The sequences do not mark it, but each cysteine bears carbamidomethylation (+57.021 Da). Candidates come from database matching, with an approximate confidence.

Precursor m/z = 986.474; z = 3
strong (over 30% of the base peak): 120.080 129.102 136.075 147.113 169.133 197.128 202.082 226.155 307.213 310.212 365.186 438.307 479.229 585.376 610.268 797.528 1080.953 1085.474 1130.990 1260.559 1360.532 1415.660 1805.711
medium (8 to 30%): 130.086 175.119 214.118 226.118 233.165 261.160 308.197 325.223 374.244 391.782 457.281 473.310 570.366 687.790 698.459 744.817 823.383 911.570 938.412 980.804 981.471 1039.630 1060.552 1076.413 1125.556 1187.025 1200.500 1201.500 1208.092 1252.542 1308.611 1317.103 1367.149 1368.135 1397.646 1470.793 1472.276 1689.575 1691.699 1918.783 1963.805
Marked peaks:
mz,ion
147.113,y1
365.186,y3
479.229,y4
610.268,y5
823.383,y7
938.412,y8
1085.474,y9
1200.500,y10
1360.532,y11
744.817,y12++
1805.711,y15
1918.783,y16
1080.953,y18++
1187.025,y20++
1260.559,y21++
1317.103,y22++
226.155,b2
325.223,b3
438.307,b4
585.376,b5
698.459,b6
797.528,b7
911.570,b8
1039.630,b9
129.102,y1-H2O
130.086,y1-NH3
307.213,b3-H2O
308.197,b3-NH3
1397.646,b24-NH3++
980.804,parent-NH3+++
169.133,int PV-CO
197.128,int PV
202.082,int NS
214.118,int VN
233.165,int IF-CO
261.160,int IF
310.212,int PVI
374.244,int IFL
457.281,int PVIF
473.310,int VIFL
570.366,int PVIFL
120.080,imm F
1201.500,y10 iso1
Leading candidate: KPVIFLVNQLDSDKCDFDNVMNSMK
Confidence: secure
Runners-up: n/a
Mods: only the fixed ones | Molecular formula: C128H205N33O41S3 | Explained intensity: 77% | Backbone bonds with an ion: 19 of 24 | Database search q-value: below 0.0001 | Observed mass: 2956.400 Da

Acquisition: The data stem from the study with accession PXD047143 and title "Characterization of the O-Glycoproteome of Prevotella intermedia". organism=Prevotella intermedia ATCC 25611 = DSM 20706. The protein sample was treated with trypsin for digestion. The spectra were recorded on Orbitrap Fusion Lumos.